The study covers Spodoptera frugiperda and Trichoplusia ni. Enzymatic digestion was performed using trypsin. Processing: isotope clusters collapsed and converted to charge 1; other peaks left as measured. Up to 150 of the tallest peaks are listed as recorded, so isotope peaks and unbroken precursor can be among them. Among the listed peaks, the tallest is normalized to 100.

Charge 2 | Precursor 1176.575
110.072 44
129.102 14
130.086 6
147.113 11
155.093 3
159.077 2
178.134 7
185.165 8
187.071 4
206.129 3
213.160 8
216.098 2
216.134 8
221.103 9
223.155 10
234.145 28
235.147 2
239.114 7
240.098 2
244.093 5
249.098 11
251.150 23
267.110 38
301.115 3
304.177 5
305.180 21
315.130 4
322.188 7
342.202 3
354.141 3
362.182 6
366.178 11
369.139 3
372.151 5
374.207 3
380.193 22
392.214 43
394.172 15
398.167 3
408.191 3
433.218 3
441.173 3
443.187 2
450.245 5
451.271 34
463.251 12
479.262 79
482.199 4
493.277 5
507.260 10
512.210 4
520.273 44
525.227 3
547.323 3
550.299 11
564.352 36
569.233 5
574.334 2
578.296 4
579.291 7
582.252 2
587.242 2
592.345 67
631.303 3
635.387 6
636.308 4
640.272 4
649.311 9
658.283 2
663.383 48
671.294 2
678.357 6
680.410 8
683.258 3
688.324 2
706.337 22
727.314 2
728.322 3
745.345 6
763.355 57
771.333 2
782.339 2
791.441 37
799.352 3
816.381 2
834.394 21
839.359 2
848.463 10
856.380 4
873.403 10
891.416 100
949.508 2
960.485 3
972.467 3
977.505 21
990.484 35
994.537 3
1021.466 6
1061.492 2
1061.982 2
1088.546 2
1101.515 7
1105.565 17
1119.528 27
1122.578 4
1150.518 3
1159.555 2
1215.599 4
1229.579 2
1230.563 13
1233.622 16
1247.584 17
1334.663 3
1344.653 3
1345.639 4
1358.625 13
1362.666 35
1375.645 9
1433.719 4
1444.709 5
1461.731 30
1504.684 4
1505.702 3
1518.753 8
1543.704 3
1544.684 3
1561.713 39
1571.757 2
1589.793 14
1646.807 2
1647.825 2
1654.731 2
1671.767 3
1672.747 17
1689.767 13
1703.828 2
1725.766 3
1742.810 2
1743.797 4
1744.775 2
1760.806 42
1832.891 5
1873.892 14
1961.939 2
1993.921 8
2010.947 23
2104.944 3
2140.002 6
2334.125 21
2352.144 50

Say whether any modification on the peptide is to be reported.
No, nothing to report.

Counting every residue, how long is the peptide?
24 residues.

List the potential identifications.
  IVEHLAQGEQQEVGAGGEGASASK [99%]

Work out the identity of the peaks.
891.416 (y11), 479.262 (b4), 592.345 (b5), 763.355 (y9), 2352.144 (precursor), 663.383 (b6), 520.273 (y6), 110.072 (immonium H), 392.214 (y4), 1760.806 (y19), 1561.713 (y17), 267.110 (internal-EH), 791.441 (b7), 564.352 (a5), 990.484 (y12), 1362.666 (b12), 1461.731 (b13), 234.145 (y2), 1119.528 (y13), 251.150 (internal-HL), 2010.947 (y21), 380.193 (internal-EHL), 706.337 (y8), 305.180 (y3), 977.505 (b9), 834.394 (y10), 1247.584 (y14), 1105.565 (b10), 1672.747 (y18-NH3), 1233.622 (b11), 1873.892 (y20), 1589.793 (b15), 129.102 (y1-H2O), 1689.767 (y18), 1358.625 (y15-NH3), 1230.563 (y14-NH3), 463.251 (y5), 147.113 (y1), 249.098 (internal-EH-H2O), 366.178 (internal-VEH), 848.463 (b8), 223.155 (internal-HL-CO), 873.403 (y11-H2O), 1375.645 (y15), 649.311 (y7), 1518.753 (b14), 213.160 (b2), 185.165 (a2), 216.134 (y2-H2O), 1993.921 (y21-NH3), 1101.515 (y13-H2O), 322.188 (internal-HLA), 239.114 (internal-EH-CO), 130.086 (y1-NH3), 635.387 (a6), 362.182 (internal-EHL-H2O), 745.345 (y9-H2O), 2140.002 (y22), 450.245 (internal-HLAQ), 244.093 (internal-GGE), 1444.709 (b13-NH3), 1832.891 (b18), 315.130 (internal-QGE), 1345.639 (b12-NH3), 1504.684 (y16), 187.071 (internal-GE), 972.467 (y12-H2O), 1344.653 (b12-H2O), 1543.704 (y17-H2O), 1671.767 (y18-H2O), 1334.663 (a12), 342.202 (b3), 301.115 (internal-GGEG), 631.303 (y7-H2O), 1544.684 (y17-NH3), 374.207 (y4-H2O), 960.485 (b9-NH3), 235.147 (y2 M+1), 443.187 (internal-QGEQ), 1229.579 (y14-H2O), 949.508 (a9), 159.077 (internal-AS), 1088.546 (b10-NH3), 1061.492 (y22-H2O++), 688.324 (y15++), 816.381 (y10-H2O), 1703.828 (b17), 216.098 (internal-GAS), 574.334 (b5-H2O), 1646.807 (b16)

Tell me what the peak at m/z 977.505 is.
mz=977.505; ion=b9; description=the first 9 residues (IVEHLAQGE), charge 1+

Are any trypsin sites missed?
No site was missed.